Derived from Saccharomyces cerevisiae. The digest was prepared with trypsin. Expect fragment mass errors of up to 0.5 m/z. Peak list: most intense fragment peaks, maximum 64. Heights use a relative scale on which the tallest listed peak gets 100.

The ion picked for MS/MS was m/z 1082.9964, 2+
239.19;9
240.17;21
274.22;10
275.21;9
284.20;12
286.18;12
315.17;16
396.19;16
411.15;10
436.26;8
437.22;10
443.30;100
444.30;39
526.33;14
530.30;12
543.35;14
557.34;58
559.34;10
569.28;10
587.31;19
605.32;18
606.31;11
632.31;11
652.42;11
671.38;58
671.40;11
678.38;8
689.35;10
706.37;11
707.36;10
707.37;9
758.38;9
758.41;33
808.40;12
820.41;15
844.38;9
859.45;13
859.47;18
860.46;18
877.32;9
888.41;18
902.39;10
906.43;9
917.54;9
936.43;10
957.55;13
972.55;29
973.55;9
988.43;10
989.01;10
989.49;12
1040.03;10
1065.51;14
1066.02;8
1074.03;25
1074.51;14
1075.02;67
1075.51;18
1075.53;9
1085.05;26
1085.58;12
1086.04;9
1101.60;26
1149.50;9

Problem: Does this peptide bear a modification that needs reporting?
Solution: No, none to report.

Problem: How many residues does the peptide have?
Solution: 20 residues.

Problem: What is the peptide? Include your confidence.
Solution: STLSTDTNDEELTSNNPAQK
Reliability: 99%

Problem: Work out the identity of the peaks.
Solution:
mz,ion
274.22,a3+
275.21,y2+
284.20,b3-H2O+
443.30,y4+
444.30,y4+ iso1
557.34,y5+
587.31,b6-H2O+
605.32,b6+
671.38,y6+
678.38,a7+
706.37,b7+
758.41,y7+
820.41,b8+
859.47,y8+
972.55,y9+
973.55,y9+ iso1
989.01,y18++
1074.03,parent-H2O++
1101.60,y10+

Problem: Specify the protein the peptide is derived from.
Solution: Protein MLP1 (MLP1, Q02455), residues 1775 to 1794.

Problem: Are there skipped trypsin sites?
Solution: No site was missed.